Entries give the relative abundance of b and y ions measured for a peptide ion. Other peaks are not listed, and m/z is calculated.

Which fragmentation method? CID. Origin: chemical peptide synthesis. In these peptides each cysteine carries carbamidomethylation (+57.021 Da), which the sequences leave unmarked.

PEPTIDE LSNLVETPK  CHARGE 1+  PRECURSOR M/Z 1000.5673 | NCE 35
1) 315.166/2472 [b3]
2) 345.213/6294 [y3]
3) 428.250/3708 [b4]
4) 474.256/5957 [y4]
5) 527.319/5171 [b5]
6) 573.324/3821 [y5]
7) 656.361/2585 [b6]
8) 686.408/3035 [y6]
9) 757.409/10000 [b7]
10) 800.451/3259 [y7]
11) 854.462/1236 [b8]
12) 887.483/1124 [y8]

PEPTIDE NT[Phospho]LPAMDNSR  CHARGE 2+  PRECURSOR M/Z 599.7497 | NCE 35
1) 175.119/300 [y1]
2) 262.151/500 [y2]
3) 296.064/900 [b2]
4) 311.634/4199 [y5++]
5) 376.194/200 [y3]
6) 395.679/400 [y7++]
7) 409.148/1000 [b3]
8) 452.221/500 [y8++]
9) 491.221/1300 [y4]
10) 506.201/1700 [b4]
11) 542.728/2200 [y9++]
12) 577.238/1600 [b5]
13) 622.261/400 [y5]
14) 693.298/200 [y6]
15) 708.279/100 [b6]
16) 790.351/10000 [y7]
17) 903.435/700 [y8]
18) 937.349/100 [b8]
19) 1024.380/100 [b9]

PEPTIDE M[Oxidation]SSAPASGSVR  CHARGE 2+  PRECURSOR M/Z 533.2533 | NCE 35
1) 175.119/114 [y1]
2) 235.075/2386 [b2]
3) 274.187/114 [y2]
4) 322.107/454 [b3]
5) 337.185/795 [y7++]
6) 361.219/114 [y3]
7) 393.144/1818 [b4]
8) 418.241/568 [y4]
9) 490.197/114 [b5]
10) 505.273/682 [y5]
11) 561.234/227 [b6]
12) 576.310/227 [y6]
13) 648.266/227 [b7]
14) 673.363/10000 [y7]
15) 744.400/2500 [y8]
16) 831.432/2159 [y9]
17) 918.464/227 [y10]

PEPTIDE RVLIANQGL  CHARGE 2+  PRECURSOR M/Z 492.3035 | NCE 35
1) 189.123/2097 [y2]
2) 241.676/806 [b4++]
3) 256.177/484 [b2]
4) 277.195/1129 [b5++]
5) 317.182/1451 [y3]
6) 334.216/323 [b6++]
7) 369.261/3386 [b3]
8) 398.245/2742 [b7++]
9) 426.756/10000 [b8++]
10) 431.225/3225 [y4]
11) 482.345/5483 [b4]
12) 502.262/4355 [y5]
13) 553.382/5806 [b5]
14) 615.346/2742 [y6]
15) 667.425/3386 [b6]
16) 728.430/645 [y7]
17) 795.484/6611 [b7]
18) 852.505/1936 [b8]

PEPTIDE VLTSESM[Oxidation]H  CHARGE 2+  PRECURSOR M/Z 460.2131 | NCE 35
1) 213.160/4099 [b2]
2) 314.207/1100 [b3]
3) 354.137/1000 [y6++]
4) 390.144/1000 [y3]
5) 401.239/1600 [b4]
6) 410.679/1600 [y7++]
7) 519.187/400 [y4]
8) 530.282/300 [b5]
9) 606.219/1500 [y5]
10) 707.266/10000 [y6]
11) 820.351/200 [y7]

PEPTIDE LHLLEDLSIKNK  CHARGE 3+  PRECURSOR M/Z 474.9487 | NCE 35
1) 147.113/204 [y1]
2) 239.163/204 [b4++]
3) 251.150/3469 [b2]
4) 261.156/816 [y2]
5) 295.187/714 [y5++]
6) 303.684/204 [b5++]
7) 351.729/6021 [y6++]
8) 361.198/510 [b6++]
9) 364.234/1735 [b3]
10) 389.251/714 [y3]
11) 409.243/1122 [y7++]
12) 417.740/510 [b7++]
13) 461.256/1735 [b8++]
14) 502.335/714 [y4]
15) 517.798/102 [b9++]
16) 530.306/3979 [y9++]
17) 581.845/510 [b10++]
18) 586.848/10000 [y10++]
19) 589.367/1938 [y5]
20) 606.361/1021 [b5]
21) 638.867/816 [b11++]
22) 655.377/2142 [y11++]
23) 702.451/306 [y6]
24) 721.388/3979 [b6]
25) 817.478/306 [y7]
26) 834.472/306 [b7]
27) 946.520/204 [y8]